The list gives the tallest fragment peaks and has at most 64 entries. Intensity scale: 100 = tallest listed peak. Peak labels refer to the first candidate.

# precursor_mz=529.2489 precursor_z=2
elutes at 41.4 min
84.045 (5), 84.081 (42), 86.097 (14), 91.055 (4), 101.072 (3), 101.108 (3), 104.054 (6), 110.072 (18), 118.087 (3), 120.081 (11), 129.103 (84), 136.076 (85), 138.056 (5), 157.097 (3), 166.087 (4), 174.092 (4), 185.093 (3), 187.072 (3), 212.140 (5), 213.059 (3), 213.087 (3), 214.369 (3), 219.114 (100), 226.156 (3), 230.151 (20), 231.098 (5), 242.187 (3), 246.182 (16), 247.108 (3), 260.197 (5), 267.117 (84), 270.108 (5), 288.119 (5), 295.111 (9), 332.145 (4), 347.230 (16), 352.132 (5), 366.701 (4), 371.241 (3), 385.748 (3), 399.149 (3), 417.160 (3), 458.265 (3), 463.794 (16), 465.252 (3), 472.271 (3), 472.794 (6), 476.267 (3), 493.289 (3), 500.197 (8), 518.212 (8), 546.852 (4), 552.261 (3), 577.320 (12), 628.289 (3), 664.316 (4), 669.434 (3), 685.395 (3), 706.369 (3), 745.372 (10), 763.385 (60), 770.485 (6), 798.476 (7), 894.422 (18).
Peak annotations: 118.087 = y1, 246.182 = y2, 347.230 = y3, 476.267 = y4, 577.320 = y5, 706.369 = y6, 763.385 = y7, 894.422 = y8, 295.111 = b2, 352.132 = b3, 458.265 = y4-H2O, 745.372 = y7-H2O, 267.117 = a2, 187.072 = internal GE, 212.140 = internal TK-H2O, 213.087 = internal ET-H2O, 230.151 = internal TK, 231.098 = internal ET, 270.108 = internal GET-H2O, 288.119 = internal GET, 332.145 = internal TET, 417.160 = internal GETE, 84.045 = imm E-H2O, 84.081 = imm K-NH3, 101.108 = imm K, 104.054 = imm M, 136.076 = imm Y
Best match: YMGETETKV (0.99)
Error: +3.3 ppm; Share of listed intensity explained: 54%; Protein match: Glucocorticoid receptor (NR3C1, P04150); Neutral mass: 1056.483 Da

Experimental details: Organism(s): Homo sapiens. Conditions of this sample: extract: MHC class I immunoprecipitated peptides. Undigested sample; no protease applied. Data were collected on orbitrap.